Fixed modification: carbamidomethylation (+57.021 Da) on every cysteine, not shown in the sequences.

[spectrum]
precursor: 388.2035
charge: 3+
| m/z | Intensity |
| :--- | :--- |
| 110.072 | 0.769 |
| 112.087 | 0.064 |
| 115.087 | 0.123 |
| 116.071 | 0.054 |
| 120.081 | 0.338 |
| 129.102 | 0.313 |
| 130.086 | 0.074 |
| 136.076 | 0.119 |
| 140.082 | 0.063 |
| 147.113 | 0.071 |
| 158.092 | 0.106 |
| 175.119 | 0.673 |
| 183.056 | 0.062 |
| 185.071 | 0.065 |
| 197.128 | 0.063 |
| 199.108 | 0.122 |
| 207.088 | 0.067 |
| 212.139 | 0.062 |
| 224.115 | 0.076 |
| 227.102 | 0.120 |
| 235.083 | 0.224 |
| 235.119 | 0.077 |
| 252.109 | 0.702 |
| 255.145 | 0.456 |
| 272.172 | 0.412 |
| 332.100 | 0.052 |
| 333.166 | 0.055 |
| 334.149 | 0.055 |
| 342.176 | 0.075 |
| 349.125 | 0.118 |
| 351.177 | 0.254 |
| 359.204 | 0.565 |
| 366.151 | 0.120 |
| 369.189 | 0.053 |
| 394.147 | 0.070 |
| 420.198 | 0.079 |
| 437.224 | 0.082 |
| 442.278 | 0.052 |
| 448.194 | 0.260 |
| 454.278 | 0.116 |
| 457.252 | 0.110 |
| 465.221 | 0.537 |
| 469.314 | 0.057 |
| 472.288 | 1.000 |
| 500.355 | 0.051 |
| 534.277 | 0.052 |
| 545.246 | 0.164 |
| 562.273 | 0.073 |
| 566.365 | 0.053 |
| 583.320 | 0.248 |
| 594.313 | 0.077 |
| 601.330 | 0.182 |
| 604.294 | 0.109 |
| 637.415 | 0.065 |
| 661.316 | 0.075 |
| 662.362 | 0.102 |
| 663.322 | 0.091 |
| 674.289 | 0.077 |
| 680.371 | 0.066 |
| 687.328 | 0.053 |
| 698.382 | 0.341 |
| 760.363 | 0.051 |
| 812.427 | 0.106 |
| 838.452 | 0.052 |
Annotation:
110.072: H immonium
112.087: R-NH3 immonium
158.092: y1-NH3+
175.119: y1+
199.108: PE-CO internal
224.115: NH-CO internal
227.102: PE internal
252.109: NH internal
255.145: y2-NH3+
272.172: y2+
333.166: b3-H2O+
334.149: b3-NH3+
342.176: y3-NH3+
351.177: b3+
359.204: y3+
366.151: NHN internal
437.224: a4+
448.194: b4-NH3+
454.278: y4-H2O+
465.221: b4+
472.288: y4+
534.277: a5+
545.246: b5-NH3+
562.273: b5+
583.320: y5-H2O+
601.330: y5+
674.289: b6-NH3+
680.371: y6-H2O+
698.382: y6+
812.427: y7+
Best candidate: VNHNPELSPR
Match probability: 0.99
Modifications: none
Monoisotopic mass: 1161.5891 Da
Mass error: -0.3 ppm
Matched intensity: 72%
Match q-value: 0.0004
Protein's organism: Spodoptera frugiperda

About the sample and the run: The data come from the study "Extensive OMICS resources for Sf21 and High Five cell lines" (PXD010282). Organisms in this study: Spodoptera frugiperda and Trichoplusia ni. Experimental condition: strain: Sf21; material: cells; extract: tryptic peptides, high pH reversed-phase prefractionated; method: MaxQuant Andromeda peak list, HCD FTMS. The peptides come from proteins digested with trypsin. The peak lists were processed by MaxQuant, which moves fragments of known charge to their 1+ m/z.